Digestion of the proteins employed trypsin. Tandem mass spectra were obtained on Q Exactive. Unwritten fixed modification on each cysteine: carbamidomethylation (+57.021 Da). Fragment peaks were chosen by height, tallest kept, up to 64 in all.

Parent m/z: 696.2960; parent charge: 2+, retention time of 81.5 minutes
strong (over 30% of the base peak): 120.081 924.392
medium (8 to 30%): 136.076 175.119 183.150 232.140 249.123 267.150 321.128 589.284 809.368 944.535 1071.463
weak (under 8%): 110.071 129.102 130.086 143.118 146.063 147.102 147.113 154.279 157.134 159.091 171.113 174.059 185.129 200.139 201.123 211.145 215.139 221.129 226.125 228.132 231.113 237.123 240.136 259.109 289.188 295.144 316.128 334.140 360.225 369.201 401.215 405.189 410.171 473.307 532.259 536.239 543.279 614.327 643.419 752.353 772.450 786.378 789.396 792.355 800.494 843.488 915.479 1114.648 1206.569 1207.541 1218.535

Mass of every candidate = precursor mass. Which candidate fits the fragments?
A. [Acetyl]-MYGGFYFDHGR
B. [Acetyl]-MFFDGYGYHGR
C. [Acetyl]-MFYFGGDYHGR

B, [Acetyl]-MFFDGYGYHGR.

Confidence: 0.99
Peaks accounted for: y(1) = 175.119, y(2) = 232.140, y(3) = 369.201, y(4) = 532.259, y(5) = 589.284, y(5)++ = 295.144, y(6) = 752.353, y(7) = 809.368, y(7)++ = 405.189, y(8) = 924.392, y(9) = 1071.463, y(9)++ = 536.239, y(10) = 1218.535, b(1) = 174.059, b(2) = 321.128, a(1) = 146.063, int(FFD) = 410.171, imm. H = 110.071, imm. F = 120.081, imm. Y = 136.076